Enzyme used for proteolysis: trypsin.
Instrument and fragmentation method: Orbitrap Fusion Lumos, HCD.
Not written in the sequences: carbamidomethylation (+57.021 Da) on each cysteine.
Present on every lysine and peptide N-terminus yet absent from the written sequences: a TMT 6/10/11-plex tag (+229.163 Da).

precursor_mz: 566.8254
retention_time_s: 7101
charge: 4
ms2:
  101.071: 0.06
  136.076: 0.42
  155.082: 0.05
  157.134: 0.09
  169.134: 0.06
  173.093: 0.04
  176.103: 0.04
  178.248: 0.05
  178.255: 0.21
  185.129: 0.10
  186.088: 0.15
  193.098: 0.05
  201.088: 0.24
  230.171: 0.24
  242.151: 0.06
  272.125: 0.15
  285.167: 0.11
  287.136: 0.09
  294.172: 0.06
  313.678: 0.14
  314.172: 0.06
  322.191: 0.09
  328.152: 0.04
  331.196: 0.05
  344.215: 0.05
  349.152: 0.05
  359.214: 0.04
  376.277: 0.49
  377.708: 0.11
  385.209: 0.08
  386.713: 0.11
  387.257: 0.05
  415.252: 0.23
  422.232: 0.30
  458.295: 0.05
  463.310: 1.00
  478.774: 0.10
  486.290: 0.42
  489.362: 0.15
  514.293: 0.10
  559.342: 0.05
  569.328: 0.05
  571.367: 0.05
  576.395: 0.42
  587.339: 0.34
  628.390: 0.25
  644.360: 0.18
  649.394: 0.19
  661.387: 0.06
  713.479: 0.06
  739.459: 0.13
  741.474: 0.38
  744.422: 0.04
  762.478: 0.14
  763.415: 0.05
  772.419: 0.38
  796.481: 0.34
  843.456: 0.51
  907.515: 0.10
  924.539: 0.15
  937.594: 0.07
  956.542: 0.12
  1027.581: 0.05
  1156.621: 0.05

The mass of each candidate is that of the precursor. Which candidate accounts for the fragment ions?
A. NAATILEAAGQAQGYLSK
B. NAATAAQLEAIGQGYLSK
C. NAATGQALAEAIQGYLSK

Candidate C. b and y ions with a match: 10 for A, 10 for B and 16 for C.

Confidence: 0.99
Ions assigned: y2 = 463.310, b7 = 843.456, y1 = 376.277, imm Y = 136.076, y3 = 576.395, b3 = 486.290, b6 = 772.419, y5 = 796.481, b4 = 587.339, whole tag = 230.171, int. AE = 201.088, b2 = 415.252, b5 = 644.360, y6 = 924.539, int. GQ = 186.088, int. AEA = 272.125, y4 = 739.459, b8 = 956.542, int. AL = 185.129, y6-NH3 = 907.515, int. AL-CO = 157.134, int. TGQ = 287.136, int. ALAE = 385.209, int. LAE = 314.172, int. IQ = 242.151, imm Q = 101.071, a2 = 387.257, int. QGY = 349.152, b1 = 344.215, b4-H2O = 569.328, b10 = 1156.621, int. AT-H2O = 155.082, a3 = 458.295, b9 = 1027.581, a4 = 559.342, a6 = 744.422, int. AT = 173.093